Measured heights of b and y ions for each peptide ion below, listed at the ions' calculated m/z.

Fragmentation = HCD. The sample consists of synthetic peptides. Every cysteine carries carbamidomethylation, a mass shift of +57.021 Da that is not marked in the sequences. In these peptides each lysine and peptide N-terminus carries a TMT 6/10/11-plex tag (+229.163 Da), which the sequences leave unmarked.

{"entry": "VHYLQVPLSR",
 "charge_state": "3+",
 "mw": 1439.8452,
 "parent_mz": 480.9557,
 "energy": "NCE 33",
 "data": [[969.57,1,"b6"],[870.50,8,"b5"],[812.50,10,"y7"],[742.44,22,"b4"],[699.41,34,"y6"],[629.36,32,"b3"],[571.36,27,"y5"],[485.29,2,"b6++"],[472.29,100,"y4"],[466.30,81,"b2"],[435.76,39,"b5++"],[375.24,6,"y3"],[371.73,17,"b4++"],[329.24,13,"b1"],[315.18,37,"b3++"],[286.18,1,"y5++"],[262.15,4,"y2"],[236.65,16,"y4++"],[233.65,14,"b2++"],[175.12,8,"y1"]]}

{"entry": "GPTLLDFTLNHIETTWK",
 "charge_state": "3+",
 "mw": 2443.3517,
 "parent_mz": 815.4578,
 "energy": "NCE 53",
 "data": [[1301.73,3,"b10"],[1074.60,5,"b8"],[973.56,11,"b7"],[893.49,4,"y5"],[826.49,100,"b6"],[764.45,6,"y4"],[711.46,26,"b5"],[663.40,7,"y3"],[598.38,76,"b4"],[562.36,15,"y2"],[485.29,63,"b3"],[384.24,6,"b2"],[376.28,37,"y1"],[287.19,35,"b1"]]}

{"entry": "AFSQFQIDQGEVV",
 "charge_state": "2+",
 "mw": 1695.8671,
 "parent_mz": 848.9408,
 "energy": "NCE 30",
 "data": [[1480.73,11,"b11"],[1351.68,9,"b10"],[1294.66,11,"b9"],[1166.60,34,"b8"],[1051.58,58,"b7"],[938.49,100,"b6"],[810.43,37,"b5"],[663.37,59,"b4"],[646.30,2,"y6"],[535.31,10,"b3"],[448.28,9,"b2"],[346.20,2,"y3"],[301.21,6,"b1"],[217.15,16,"y2"],[118.09,2,"y1"]]}

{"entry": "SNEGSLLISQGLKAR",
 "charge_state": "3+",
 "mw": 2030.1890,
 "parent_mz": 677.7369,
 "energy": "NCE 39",
 "data": [[1471.92,4,"y12"],[1327.86,4,"y10"],[1214.78,11,"y9"],[1130.63,4,"b9"],[1101.69,26,"y8"],[1043.59,9,"b8"],[988.61,57,"y7"],[930.51,59,"b7"],[929.05,20,"b14++"],[893.53,7,"b13++"],[858.00,9,"y14++"],[817.43,96,"b6"],[800.98,6,"y13++"],[773.52,24,"y5"],[736.46,17,"y12++"],[716.50,6,"y4"],[707.95,4,"y11++"],[704.34,100,"b5"],[664.43,7,"y10++"],[617.31,24,"b4"],[607.89,13,"y9++"],[603.41,7,"y3"],[560.29,24,"b3"],[551.35,17,"y8++"],[494.81,20,"y7++"],[451.29,7,"y6++"],[431.25,20,"b2"],[387.26,9,"y5++"],[358.75,6,"y4++"],[317.20,26,"b1"],[302.21,4,"y3++"],[246.16,13,"y2"],[175.12,61,"y1"]]}

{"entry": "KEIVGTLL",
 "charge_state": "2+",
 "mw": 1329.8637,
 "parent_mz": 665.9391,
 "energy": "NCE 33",
 "data": [[1086.69,5,"b6"],[985.64,4,"b5"],[928.62,5,"b4"],[829.55,6,"b3"],[716.47,4,"b2"],[600.39,83,"b7++"],[587.43,2,"b1"],[543.85,100,"b6++"],[502.32,2,"y5"],[493.33,21,"b5++"],[464.82,33,"b4++"],[245.19,7,"y2"],[132.10,1,"y1"]]}

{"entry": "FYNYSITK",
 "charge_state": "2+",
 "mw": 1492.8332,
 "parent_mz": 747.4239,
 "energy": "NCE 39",
 "data": [[1117.61,33,"y7"],[1017.52,22,"b6"],[954.55,35,"y6"],[904.44,56,"b5"],[840.50,36,"y5"],[817.41,42,"b4"],[677.44,61,"y4"],[654.34,71,"b3"],[590.41,38,"y3"],[540.30,46,"b2"],[477.32,89,"y2"],[377.24,100,"b1"],[376.28,64,"y1"]]}

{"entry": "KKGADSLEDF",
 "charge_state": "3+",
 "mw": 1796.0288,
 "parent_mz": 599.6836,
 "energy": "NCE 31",
 "data": [[816.48,73,"b9++"],[758.97,96,"b8++"],[694.45,46,"b7++"],[637.91,42,"b6++"],[594.39,96,"b5++"],[536.88,4,"b4++"],[472.85,8,"b2++"],[410.16,4,"y3"],[294.22,8,"b1++"],[281.11,85,"y2"],[166.09,100,"y1"]]}

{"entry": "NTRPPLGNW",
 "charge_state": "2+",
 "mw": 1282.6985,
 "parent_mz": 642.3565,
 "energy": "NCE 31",
 "data": [[1079.62,17,"b8"],[965.57,17,"b7"],[940.50,49,"y8"],[839.45,19,"y7"],[683.35,100,"y6"],[601.36,44,"b3"],[586.30,9,"y5"],[540.31,79,"b8++"],[483.29,19,"b7++"],[454.78,17,"b6++"],[445.26,7,"b2"],[376.16,6,"y3"],[344.21,26,"b1"],[319.14,12,"y2"],[205.10,20,"y1"]]}

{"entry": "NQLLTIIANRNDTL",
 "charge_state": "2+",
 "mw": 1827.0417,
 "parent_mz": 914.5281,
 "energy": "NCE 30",
 "data": [[1484.84,7,"y13"],[1356.78,6,"y12"],[1243.70,13,"y11"],[1130.62,20,"y10"],[1096.69,7,"b8"],[1029.57,7,"y9"],[1025.66,16,"b7"],[916.48,11,"y8"],[912.57,17,"b6"],[848.98,26,"b13++"],[803.40,14,"y7"],[799.49,19,"b5"],[798.46,100,"b12++"],[698.44,22,"b4"],[683.92,9,"b10++"],[585.36,23,"b3"],[472.27,19,"b2"],[344.21,17,"b1"]]}

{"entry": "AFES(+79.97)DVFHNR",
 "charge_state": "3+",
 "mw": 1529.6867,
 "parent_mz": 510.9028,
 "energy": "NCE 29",
 "data": [[958.41,2,"b6"],[859.34,4,"b5"],[787.38,1,"y6"],[672.36,7,"y5"],[577.32,6,"b3"],[573.29,81,"y4"],[448.28,18,"b2"],[426.22,100,"y3"],[394.20,4,"y6++"],[336.68,33,"y5++"],[301.21,10,"b1"],[289.16,36,"y2"],[287.15,56,"y4++"],[213.61,44,"y3++"],[175.12,14,"y1"]]}